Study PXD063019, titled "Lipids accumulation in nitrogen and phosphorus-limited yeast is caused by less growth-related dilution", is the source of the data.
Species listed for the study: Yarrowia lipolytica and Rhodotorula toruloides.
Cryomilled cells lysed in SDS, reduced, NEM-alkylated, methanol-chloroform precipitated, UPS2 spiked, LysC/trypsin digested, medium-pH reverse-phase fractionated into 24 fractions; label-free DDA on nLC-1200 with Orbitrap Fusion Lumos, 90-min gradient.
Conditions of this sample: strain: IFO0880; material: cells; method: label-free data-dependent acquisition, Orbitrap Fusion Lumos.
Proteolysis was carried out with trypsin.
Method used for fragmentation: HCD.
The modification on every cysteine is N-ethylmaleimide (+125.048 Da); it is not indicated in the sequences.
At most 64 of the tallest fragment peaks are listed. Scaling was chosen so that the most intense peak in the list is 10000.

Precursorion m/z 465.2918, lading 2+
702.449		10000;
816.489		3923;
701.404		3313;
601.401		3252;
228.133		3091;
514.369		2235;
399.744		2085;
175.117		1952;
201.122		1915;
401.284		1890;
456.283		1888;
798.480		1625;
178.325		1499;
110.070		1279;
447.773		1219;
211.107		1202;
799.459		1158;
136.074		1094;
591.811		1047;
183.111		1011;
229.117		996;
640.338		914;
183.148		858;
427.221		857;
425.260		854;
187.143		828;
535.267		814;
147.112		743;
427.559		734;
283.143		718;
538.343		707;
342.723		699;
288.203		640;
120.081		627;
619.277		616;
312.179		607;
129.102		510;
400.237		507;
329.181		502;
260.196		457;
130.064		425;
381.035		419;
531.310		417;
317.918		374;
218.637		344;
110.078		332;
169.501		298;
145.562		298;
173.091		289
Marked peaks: y1 at 175.12, int. SL-H2O at 183.11, int. SL at 201.12, b2-NH3 at 211.11, b2 at 228.13, y2 at 288.20, b3 at 329.18, y6-H2O^2+ at 342.72, y7-H2O^2+ at 399.74, y7-NH3^2+ at 400.24, y3 at 401.28, parent-H2O^2+ at 456.28, y4 at 514.37, y5 at 601.40, y6 at 702.45, y7-H2O at 798.48, y7-NH3 at 799.46, y7 at 816.49
Putative peptide: LNTSLLLR (very high)
Modified residues: none | Molecular formula: C41H76N12O12 | Calculated monoisotopic mass: 928.5706 Da | Backbone bonds with an ion: 7 of 7 | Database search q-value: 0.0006 | Observed mass: 928.569 Da | Residues the ladder does not order: none